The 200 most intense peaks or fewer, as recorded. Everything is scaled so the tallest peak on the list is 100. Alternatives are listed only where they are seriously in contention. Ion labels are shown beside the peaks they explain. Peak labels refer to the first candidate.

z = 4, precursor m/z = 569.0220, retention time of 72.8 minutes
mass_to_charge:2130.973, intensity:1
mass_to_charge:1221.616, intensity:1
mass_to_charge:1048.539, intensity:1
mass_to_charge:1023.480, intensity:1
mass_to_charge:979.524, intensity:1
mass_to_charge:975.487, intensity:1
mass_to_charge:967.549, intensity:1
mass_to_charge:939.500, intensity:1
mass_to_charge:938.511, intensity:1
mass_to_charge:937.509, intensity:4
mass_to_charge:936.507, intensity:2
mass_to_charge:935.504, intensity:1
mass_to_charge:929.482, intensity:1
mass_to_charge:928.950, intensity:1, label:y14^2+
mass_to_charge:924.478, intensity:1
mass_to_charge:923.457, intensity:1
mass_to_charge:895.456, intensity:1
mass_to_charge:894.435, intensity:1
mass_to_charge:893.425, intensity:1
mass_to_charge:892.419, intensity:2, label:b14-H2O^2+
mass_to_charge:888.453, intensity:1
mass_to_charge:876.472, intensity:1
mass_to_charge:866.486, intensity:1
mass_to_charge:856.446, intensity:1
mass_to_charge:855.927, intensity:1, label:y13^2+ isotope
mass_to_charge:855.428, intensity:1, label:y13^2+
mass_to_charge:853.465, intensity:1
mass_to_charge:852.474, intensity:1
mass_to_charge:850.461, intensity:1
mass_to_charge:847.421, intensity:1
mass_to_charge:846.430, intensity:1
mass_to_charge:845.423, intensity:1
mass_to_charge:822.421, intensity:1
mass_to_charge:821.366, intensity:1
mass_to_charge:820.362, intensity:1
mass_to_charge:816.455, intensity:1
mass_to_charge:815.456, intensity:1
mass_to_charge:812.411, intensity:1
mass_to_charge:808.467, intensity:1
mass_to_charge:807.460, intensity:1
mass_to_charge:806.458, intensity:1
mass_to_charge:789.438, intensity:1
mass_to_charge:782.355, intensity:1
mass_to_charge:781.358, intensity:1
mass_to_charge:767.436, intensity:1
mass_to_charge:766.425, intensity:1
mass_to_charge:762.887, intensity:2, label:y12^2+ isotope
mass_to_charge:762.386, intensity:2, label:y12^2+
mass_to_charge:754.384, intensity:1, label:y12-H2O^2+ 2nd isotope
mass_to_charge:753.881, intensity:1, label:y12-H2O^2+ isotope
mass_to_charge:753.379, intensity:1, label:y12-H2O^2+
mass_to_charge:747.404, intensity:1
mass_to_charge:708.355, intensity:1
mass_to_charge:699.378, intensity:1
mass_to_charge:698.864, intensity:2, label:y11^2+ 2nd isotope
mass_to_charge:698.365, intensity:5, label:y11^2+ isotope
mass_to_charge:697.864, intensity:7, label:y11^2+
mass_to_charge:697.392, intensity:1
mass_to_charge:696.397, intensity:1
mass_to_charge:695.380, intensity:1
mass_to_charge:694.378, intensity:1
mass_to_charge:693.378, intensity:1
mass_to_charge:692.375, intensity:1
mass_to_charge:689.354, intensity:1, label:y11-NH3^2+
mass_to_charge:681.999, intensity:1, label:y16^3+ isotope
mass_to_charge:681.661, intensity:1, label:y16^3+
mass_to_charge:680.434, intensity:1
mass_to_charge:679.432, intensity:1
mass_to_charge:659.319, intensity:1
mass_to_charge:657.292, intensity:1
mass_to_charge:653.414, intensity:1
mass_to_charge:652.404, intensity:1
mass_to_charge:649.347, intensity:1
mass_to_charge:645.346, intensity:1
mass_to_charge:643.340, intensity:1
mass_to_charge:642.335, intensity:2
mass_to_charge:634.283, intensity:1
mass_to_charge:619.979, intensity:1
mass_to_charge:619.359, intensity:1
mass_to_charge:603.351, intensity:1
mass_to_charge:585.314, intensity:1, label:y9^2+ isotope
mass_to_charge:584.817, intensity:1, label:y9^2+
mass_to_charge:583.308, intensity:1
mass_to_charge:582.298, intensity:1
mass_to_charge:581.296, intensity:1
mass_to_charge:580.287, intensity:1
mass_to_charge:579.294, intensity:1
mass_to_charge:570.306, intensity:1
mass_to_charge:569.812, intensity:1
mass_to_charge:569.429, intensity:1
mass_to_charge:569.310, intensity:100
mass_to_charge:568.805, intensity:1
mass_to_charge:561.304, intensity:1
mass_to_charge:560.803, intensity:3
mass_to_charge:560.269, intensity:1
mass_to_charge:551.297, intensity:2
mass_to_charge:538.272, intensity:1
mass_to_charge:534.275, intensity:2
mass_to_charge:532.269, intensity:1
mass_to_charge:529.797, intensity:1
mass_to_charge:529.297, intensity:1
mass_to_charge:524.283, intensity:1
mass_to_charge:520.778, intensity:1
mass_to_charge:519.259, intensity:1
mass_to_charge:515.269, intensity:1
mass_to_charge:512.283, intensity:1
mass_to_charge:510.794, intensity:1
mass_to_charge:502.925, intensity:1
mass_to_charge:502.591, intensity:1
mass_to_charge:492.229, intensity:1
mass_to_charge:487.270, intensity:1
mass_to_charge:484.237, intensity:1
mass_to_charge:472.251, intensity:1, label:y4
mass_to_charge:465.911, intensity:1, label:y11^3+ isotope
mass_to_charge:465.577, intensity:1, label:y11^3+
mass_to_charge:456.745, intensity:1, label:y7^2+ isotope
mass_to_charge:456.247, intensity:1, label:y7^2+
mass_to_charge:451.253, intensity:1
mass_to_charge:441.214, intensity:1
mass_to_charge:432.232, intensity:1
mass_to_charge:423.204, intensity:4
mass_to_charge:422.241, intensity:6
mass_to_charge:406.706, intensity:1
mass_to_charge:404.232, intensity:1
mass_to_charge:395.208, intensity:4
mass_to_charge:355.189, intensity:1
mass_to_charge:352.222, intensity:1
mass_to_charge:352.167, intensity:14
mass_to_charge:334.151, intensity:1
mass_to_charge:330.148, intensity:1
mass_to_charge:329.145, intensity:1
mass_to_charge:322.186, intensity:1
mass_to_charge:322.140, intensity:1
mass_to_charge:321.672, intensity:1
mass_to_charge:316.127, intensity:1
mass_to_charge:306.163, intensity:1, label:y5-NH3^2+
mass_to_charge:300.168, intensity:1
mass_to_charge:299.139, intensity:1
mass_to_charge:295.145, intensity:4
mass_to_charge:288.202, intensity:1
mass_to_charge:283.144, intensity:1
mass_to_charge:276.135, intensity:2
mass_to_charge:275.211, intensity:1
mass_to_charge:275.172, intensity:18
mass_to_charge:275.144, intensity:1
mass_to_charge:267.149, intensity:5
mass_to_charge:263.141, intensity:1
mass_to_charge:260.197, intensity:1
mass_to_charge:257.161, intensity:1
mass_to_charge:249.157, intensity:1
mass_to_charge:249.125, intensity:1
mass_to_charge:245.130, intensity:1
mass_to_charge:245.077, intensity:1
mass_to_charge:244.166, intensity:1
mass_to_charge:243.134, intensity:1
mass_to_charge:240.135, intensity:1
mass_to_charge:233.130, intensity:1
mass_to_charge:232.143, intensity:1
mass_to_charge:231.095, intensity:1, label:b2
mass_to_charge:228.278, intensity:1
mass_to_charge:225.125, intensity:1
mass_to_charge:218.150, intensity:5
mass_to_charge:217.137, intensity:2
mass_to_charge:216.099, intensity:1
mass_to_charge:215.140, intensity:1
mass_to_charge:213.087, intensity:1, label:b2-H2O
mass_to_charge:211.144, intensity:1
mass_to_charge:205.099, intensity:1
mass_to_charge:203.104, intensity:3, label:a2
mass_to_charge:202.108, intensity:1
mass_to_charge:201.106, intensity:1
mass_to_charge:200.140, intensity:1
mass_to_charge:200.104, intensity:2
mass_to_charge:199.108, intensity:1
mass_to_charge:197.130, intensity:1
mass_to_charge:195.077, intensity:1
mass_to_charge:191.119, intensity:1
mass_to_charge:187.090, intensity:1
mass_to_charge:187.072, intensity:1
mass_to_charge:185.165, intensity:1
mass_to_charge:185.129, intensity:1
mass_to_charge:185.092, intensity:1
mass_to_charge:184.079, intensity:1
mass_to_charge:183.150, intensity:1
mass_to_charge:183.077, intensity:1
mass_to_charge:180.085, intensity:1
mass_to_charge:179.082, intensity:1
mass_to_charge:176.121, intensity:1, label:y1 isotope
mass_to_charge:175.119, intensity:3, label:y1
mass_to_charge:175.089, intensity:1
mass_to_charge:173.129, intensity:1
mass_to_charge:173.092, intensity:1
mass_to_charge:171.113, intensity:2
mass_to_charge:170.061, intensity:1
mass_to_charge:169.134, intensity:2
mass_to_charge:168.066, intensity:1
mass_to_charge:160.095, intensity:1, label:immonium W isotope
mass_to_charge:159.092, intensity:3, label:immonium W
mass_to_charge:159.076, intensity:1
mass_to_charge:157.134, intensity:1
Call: TEGEFWEPEKEPWRPAER
Confidence in the match: 0.99
Other possibilities: -
Modifications: none; Calculated mass: 2272.0549 Da; Precursor mass error: +1.8 ppm; Backbone bonds with an ion: 9 of 17; Precursor neutral mass: 2272.059 Da; Order taken from the database: T1-E2, G3-E4, P8-E9, K10-E11, P12-R14, P15-E17

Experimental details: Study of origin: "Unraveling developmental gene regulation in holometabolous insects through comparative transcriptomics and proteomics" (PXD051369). The sample derives from Bombyx mori. Sample conditions: material: whole animal; time: pupa, day 3 post-pupation; stage: pupa. The digestion used trypsin. Note that the data were acquired on Orbitrap Exploris 480 with HCD fragmentation.